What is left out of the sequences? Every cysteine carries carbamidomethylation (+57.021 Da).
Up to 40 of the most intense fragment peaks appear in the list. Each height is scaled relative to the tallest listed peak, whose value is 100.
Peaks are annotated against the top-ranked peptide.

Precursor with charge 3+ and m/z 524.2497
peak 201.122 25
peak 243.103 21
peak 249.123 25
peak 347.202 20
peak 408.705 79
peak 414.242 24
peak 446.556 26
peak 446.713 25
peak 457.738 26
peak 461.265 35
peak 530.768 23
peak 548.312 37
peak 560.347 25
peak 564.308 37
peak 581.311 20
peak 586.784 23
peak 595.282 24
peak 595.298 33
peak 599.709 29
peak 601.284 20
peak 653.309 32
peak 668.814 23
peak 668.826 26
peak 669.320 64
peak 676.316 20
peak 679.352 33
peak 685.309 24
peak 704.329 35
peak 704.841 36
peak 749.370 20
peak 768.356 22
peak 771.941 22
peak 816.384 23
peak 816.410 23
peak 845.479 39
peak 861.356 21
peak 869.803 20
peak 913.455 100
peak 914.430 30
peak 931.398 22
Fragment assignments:
461.265,y4
548.312,y5 +S
679.352,y6 +M
816.410,y7 +H
408.705,y7(2+)
913.455,y8 +P
530.768,y9(2+) +F
595.282,y10(2+) +E
668.826,y11(2+) +F
704.329,y12(2+) +A
586.784,y10-NH3(2+)
653.309,internal-PHMSSI
Leading candidate: YAFEFPHMSSINK
Match probability: 99%
Intensity explained: 39% | Backbone bonds with an ion: 9 of 12 | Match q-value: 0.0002 | Protein: ATP-dependent RNA helicase SrmB (NEF87_000481, A0ABY6HL95) | Protein positions: 1378-1390 | Organism: Candidatus Lokiarchaeum | Order not fixed by the main ion series: S10-K13

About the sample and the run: The sample derives from Candidatus Lokiarchaeum ossiferum. The study asks which proteins interact with the archaeal actin homologue (Lokiactin) in the Asgard archaeon Candidatus Lokiarchaeum ossiferum, as part of work on actin-dependent protrusion dynamics and crawling motility. Formaldehyde-crosslinked enrichment cultures were lysed, and Lokiactin complexes were immunoprecipitated with an anti-Lokiactin antibody, with IgG beads as the negative control, in replicate pull-downs. enzyme=trypsin. Measurements were performed with timsTOF HT as the instrument.